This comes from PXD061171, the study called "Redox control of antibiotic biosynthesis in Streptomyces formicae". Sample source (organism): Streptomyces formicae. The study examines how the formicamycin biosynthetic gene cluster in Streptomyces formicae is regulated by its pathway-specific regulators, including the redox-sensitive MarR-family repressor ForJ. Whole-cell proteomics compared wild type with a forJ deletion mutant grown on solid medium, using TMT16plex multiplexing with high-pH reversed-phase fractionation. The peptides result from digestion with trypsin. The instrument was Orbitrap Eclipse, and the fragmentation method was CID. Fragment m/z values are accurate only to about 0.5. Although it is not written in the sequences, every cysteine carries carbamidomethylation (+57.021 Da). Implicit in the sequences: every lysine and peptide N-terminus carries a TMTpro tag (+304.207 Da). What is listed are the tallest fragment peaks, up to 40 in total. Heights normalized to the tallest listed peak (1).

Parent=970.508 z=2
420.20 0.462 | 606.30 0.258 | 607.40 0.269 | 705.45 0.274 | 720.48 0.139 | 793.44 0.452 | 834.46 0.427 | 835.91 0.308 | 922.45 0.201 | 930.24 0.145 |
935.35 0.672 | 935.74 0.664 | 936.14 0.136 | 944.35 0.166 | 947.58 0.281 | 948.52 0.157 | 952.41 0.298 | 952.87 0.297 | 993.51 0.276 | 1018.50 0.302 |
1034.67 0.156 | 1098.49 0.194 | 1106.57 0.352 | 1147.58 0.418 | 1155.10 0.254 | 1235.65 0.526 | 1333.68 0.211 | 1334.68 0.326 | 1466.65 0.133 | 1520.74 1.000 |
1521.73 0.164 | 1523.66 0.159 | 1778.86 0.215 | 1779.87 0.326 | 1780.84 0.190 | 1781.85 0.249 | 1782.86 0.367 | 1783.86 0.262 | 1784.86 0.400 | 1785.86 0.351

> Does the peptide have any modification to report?
The answer is no.

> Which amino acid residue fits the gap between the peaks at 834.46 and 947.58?
Measured gap 113.12 versus residue mass 113.08: a match to leucine or isoleucine (L/I).

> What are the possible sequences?
DWVELAEGETALFR 0.99

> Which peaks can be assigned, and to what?
b1 = 420.20, b2 = 606.30, y5 = 607.40, b3 = 705.45, y7 = 793.44, b4 = 834.46, y8 = 922.45, b5 = 947.58, b5 isotope = 948.52, y9 = 993.51, b6 = 1018.50, y10 = 1106.57, b7 = 1147.58, y11 = 1235.65, b9 = 1333.68, y12 = 1334.68, y13 = 1520.74, y13 isotope = 1521.73

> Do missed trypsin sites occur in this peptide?
The peptide contains none.